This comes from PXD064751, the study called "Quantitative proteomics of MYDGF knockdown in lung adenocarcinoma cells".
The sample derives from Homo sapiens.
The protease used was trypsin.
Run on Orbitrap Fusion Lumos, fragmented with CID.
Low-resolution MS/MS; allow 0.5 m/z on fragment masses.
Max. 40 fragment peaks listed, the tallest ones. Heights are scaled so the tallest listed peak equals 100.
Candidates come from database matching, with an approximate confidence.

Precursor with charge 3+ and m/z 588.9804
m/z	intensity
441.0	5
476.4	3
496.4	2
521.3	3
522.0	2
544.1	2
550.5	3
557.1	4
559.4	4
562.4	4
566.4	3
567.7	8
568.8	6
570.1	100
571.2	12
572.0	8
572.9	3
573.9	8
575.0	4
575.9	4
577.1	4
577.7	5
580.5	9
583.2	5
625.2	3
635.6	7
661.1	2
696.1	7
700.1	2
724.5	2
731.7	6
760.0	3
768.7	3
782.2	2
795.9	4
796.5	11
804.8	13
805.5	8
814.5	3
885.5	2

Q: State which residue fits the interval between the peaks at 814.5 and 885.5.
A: It works out to 71.0, which fits alanine (A) (residue mass 71.0).

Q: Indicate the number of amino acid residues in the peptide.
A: It has 14 residues.

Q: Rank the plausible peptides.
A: (+229.16)-HEVERAPEAAAAER [firm, 99%]

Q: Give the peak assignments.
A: 580.5 (b8-H2O++), 814.5 (y8+), 885.5 (y9+), 496.4 (b2+), 724.5 (b4+)

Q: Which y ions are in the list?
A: y8 and y9.